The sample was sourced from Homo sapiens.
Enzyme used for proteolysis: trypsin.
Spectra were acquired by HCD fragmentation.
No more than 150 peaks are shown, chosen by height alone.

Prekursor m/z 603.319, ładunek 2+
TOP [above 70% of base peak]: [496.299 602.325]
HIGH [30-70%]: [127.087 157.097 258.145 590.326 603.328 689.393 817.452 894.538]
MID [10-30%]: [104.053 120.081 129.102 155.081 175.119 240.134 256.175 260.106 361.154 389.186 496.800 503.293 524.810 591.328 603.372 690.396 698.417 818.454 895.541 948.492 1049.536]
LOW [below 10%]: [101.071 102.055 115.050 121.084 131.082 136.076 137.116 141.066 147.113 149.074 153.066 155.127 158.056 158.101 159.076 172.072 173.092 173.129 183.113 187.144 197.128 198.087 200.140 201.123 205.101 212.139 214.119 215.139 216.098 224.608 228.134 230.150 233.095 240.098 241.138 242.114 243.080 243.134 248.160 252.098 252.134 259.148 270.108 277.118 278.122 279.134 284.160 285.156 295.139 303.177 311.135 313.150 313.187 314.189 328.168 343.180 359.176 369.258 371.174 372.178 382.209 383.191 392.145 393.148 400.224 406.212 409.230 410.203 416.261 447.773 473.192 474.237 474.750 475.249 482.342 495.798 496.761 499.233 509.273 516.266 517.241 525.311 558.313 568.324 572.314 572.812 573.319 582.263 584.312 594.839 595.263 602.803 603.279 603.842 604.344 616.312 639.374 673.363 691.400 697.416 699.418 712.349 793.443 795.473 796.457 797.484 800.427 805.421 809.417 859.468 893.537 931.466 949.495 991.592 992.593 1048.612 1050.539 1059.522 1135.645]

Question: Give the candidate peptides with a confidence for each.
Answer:
- [+43.0058]-LTMQVSSLQR: 99%

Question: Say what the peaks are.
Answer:
mz,ion
101.071,imm(Q)
104.053,imm(M)
129.102,a1
157.097,b1
158.101,b1 isotope
173.129,internal SL-CO
175.119,y1
183.113,internal SL-H2O
200.140,internal QV-CO
201.123,internal SL
205.101,internal TM-CO
228.134,internal QV
230.150,a2
233.095,internal TM
240.134,b2-H2O
241.138,b2-H2O isotope
258.145,b2
259.148,b2 isotope
260.106,internal MQ
303.177,y2
359.176,internal MQV
361.154,internal TMQ
371.174,b3-H2O
372.178,b3-H2O isotope
389.186,b3
400.224,y7-H2O²⁺
409.230,y7²⁺
416.261,y3
474.750,y8²⁺
475.249,y8²⁺ isotope
499.233,b4-H2O
503.293,y4
516.266,y9-H2O²⁺
517.241,b4
572.314,y5-H2O
590.326,y5
591.328,y5 isotope
616.312,b5
689.393,y6
690.396,y6 isotope
691.400,y6 2nd isotope
800.427,y7-NH3
817.452,y7
818.454,y7 isotope
931.466,y8-NH3
948.492,y8
949.495,y8 isotope
1049.536,y9
1050.539,y9 isotope

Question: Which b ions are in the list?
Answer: b1, b2, b3, b4 and b5.

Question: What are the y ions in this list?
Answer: y1, y2, y3, y4, y5, y6, y7, y8 and y9.

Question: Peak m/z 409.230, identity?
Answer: At m/z 409.230 the ion is y7²⁺, which denotes the last 7 residues (QVSSLQR), charge 2+.

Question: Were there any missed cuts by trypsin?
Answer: No site was missed.